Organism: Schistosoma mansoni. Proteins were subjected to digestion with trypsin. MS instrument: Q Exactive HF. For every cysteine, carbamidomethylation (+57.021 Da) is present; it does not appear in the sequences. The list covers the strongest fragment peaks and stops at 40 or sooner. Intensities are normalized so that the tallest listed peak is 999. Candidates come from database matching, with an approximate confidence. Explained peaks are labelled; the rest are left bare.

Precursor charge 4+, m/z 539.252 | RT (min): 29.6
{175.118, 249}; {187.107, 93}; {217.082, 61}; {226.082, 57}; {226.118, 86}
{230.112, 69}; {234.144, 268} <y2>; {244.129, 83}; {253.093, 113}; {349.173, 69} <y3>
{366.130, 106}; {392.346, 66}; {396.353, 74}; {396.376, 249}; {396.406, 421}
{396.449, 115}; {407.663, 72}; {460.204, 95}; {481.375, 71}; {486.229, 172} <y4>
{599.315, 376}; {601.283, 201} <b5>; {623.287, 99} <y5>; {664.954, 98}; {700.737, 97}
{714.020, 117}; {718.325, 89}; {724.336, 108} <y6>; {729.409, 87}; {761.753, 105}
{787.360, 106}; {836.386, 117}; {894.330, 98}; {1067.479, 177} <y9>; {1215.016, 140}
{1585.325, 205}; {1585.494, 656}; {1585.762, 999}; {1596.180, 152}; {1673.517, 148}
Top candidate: (ac)-VDKSEVSATQDVETHHDSK
Reliability: fairly confident
Could also be: nothing close
Modified residues: acetylation on the N-terminus | Elemental formula: C88H140N26O37 | Intensity explained: 16% | Bond coverage: 7 of 18 | Source protein: Alpha-taxilin (A0A5K4FFQ3) | Protein positions: 2-20 | Residues the ladder does not order: V1-E5, V6-Q10, D11-E13, S18-K19